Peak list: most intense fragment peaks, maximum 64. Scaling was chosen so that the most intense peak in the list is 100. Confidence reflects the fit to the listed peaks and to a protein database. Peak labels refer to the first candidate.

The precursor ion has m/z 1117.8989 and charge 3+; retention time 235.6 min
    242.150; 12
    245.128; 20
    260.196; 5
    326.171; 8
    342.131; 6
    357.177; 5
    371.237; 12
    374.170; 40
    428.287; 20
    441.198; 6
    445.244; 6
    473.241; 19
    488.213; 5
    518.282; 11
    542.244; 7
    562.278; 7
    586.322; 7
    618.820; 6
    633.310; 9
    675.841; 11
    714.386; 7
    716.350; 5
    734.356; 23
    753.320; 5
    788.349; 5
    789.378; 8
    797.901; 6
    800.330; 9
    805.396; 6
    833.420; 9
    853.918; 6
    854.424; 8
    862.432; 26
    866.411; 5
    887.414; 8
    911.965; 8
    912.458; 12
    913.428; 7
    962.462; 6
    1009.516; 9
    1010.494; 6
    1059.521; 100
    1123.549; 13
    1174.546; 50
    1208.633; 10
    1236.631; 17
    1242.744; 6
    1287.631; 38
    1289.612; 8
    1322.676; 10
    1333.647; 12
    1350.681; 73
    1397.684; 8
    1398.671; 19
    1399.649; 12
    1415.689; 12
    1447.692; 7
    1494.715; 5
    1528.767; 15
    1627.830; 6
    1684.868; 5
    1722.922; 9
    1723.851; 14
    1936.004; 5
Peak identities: 260.196 y2 +IK, 518.282 y4 +EE, 633.310 y5 +D, 734.356 y6 +T, 833.420 y7 +V, 962.462 y8 +E, 1059.521 y9 +P, 1174.546 y10 +D, 1287.631 y11 +I, 1415.689 y12 +Q, 1528.767 y13 +L, 1627.830 y14 +V, 371.237 b3 +LTR, 862.432 b8, 1009.516 b9 +F, 1123.549 b10 +N, 562.278 b10 2+, 1236.631 b11 +L, 618.820 b11 2+, 1350.681 b12 +N, 675.841 b12 2+, 797.901 b14 2+ +PF, 1723.851 b15 +E, 911.965 b16 2+ +V, 1936.004 b17 +L, 716.350 y6-H2O, 1397.684 y12-H2O, 1398.671 y12-NH3, 1333.647 b12-NH3, 789.378 b14-NH3 2+, 853.918 b15-NH3 2+, 1208.633 a11, 1322.676 a12, 242.150 LQ internal, 245.128 PF internal, 326.171 IDP internal, 342.131 DPE internal, 357.177 QID internal, 374.170 PFE internal, 441.198 DPEV internal, 473.241 PFEV internal, 488.213 NPFE internal, 542.244 PEVTD internal, 586.322 PFEVL internal, 854.424 b15-NH3 2+ 13C
Best candidate: LTRPGSSYFNLNPFEVLQIDPEVTDEEIK at M+1
Estimated confidence: 0.90
Modifications: none; Elemental formula: C151H232N36O50; Calculated monoisotopic mass: 3349.6718 Da; Explained intensity: 83%; Backbone bonds with an ion: 19 of 28; Order not shown by the fragments: L1-R3, P4-Y8, P13-F14, I28-K29

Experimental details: The sample is from Homo sapiens. The sample: material: colon mucosa biopsy; clinical group: rheumatoid arthritis, gastrointestinal healthy; method: label-free LC-MS/MS, Q Exactive Plus, positive DDA. The digestion used trypsin. The data were collected using HCD fragmentation.